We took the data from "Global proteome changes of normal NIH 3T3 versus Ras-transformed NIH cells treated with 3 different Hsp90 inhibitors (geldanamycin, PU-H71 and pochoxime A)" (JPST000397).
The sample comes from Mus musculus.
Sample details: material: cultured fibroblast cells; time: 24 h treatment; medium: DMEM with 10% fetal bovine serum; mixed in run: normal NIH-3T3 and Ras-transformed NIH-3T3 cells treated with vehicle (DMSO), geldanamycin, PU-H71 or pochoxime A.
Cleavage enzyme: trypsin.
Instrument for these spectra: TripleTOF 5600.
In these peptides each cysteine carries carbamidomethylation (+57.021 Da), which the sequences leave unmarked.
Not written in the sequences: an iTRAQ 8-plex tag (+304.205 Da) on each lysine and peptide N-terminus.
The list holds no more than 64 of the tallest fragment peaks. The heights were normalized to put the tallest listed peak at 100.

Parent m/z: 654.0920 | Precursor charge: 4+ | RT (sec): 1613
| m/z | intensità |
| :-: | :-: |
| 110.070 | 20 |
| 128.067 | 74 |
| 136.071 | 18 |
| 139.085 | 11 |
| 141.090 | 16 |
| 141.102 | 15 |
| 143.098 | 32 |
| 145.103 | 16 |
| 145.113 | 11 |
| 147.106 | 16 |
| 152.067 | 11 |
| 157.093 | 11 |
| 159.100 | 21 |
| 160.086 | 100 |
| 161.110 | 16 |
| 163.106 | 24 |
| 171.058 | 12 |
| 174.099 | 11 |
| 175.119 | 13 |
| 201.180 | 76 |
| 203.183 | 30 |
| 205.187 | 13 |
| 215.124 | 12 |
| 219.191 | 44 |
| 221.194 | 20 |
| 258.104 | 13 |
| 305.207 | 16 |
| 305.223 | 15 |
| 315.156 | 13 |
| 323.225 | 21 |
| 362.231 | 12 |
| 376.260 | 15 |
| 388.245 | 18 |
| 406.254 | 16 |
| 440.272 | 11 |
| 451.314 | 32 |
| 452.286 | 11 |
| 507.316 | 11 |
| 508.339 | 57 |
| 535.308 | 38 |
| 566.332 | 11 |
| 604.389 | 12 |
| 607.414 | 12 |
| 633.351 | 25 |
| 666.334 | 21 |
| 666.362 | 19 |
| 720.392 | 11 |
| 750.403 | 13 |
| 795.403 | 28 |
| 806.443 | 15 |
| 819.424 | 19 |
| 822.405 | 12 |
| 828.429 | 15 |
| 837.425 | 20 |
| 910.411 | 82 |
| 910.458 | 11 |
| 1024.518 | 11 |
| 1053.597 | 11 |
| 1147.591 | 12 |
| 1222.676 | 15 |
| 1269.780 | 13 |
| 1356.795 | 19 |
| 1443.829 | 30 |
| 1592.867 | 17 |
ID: TEMEDLM[Oxidation]SSKDDVGK
Est. probability: 0.99
Modified residues: oxidation on M7
Calculated monoisotopic mass: 2612.3441 Da
Protein: Myosin-9 (Myh9, Q8VDD5)
Measured neutral mass: 2612.339 Da
Stretches of unproven order: E4-D5, L6-M7, K10-D12
Fragment annotation:
406.25 b1+
451.31 y1+
507.32 a2+
508.34 y2+
535.31 b2+
607.41 y3+
666.33 b3+
910.41 b5+
1269.78 y6+
1356.80 y7+
1443.83 y8+